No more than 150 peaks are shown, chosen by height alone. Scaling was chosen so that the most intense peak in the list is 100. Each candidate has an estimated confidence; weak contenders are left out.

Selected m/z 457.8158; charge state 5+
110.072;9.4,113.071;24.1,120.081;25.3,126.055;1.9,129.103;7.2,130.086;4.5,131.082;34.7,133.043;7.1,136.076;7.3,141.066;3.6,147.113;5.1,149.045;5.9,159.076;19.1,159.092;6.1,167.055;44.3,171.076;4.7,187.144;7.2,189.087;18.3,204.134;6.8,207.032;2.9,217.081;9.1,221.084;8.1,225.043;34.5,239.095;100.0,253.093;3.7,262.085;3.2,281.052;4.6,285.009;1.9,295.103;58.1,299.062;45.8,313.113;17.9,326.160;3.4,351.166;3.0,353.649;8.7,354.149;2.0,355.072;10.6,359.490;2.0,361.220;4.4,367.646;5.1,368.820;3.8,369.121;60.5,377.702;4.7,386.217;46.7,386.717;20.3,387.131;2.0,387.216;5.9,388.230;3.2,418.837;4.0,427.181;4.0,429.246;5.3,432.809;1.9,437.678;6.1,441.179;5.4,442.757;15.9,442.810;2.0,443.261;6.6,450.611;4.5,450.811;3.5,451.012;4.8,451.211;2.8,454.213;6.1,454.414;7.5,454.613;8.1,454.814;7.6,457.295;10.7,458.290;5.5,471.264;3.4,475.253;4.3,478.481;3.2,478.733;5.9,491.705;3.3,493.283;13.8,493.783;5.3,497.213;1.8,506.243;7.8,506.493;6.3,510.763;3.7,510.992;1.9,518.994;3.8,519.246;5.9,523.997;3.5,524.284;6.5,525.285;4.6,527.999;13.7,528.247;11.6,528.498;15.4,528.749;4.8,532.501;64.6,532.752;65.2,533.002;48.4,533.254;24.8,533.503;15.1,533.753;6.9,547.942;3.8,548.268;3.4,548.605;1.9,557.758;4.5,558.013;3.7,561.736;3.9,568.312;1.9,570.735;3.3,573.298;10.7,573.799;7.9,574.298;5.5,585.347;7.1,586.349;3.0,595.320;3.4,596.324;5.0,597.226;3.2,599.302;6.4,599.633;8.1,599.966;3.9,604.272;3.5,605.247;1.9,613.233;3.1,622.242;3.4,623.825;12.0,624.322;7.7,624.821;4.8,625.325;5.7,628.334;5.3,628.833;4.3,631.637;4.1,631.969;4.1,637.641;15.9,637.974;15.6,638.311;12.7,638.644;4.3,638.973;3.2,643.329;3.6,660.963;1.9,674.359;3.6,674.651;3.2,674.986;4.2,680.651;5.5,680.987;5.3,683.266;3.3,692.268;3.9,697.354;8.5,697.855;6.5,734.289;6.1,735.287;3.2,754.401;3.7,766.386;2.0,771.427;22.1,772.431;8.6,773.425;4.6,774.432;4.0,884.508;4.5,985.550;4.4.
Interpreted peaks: y1+ +K (147.113), y2+ +G (204.134), y4+ +PQ (429.246), y5+ +R (585.347), y6+ +W (771.427), y6++ (386.217), y7+ +I (884.508), y7++ (442.757), y8+ +T (985.550), y8++ (493.283), y9++ +C[Carbamidomethyl] (573.298), y10++ +T (623.825), y11++ +F (697.354), y14+++ +HQH (599.302), y15+++ +D (637.641), y16+++ +E (680.651), b2+ +GT (159.076), b10++ (570.735), y1-H2O+ (129.103), y1-NH3+ (130.086), y6-NH3+ (754.401), y6-NH3++ (377.702), b2-H2O+ (141.066), b8-H2O++ (437.678), b10-H2O++ (561.736), b12-H2O++ (692.268), a2+ (131.082), p-H2O^5 (454.213), p-NH3^5 (454.414), imm(H) (110.072), imm(F) (120.081), imm(C(cam)) (133.043), imm(W) (159.092), y6++ isotope (386.717), y6++ 2nd isotope (387.216), y7++ isotope (443.261), p-NH3^5 isotope (454.613), p-NH3^5 2nd isotope (454.814), y8++ isotope (493.783), y9++ isotope (573.799), y9++ 2nd isotope (574.298), y5+ isotope (586.349), y14+++ isotope (599.633), y14+++ 2nd isotope (599.966), y10++ isotope (624.322), y10++ 2nd isotope (624.821), y10++ 3rd isotope (625.325), y15+++ isotope (637.974), y15+++ 2nd isotope (638.311), y15+++ 3rd isotope (638.644), y16+++ isotope (680.987), y11++ isotope (697.855), y6+ isotope (772.431)
Ranking:
* GTSEDHQHFTC[Carbamidomethyl]TIWRPQGK (99%)
Modifications: carbamidomethylation on C11; Molecular formula: C98H145N31O31S; Precursor error: -0.8 ppm; Backbone bonds with an ion: 14 of 18; Protein's organism: Homo sapiens; Measured neutral mass: 2284.043 Da

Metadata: The analysed material came from Homo sapiens. Tryptic digests of Jurkat lysates; K-GG peptide immunoprecipitation with crosslinked antibody; offline basic reversed-phase fractionation (8 fractions) for SILAC samples; LC-MS/MS on Q Exactive. Conditions of this sample: strain: Jurkat; extract: K-GG peptide immunoprecipitation; method: SILAC triple labelling (light/medium/heavy), basic reversed-phase fractionation; fraction: basic reversed-phase fraction 7. Fragmentation mode: HCD.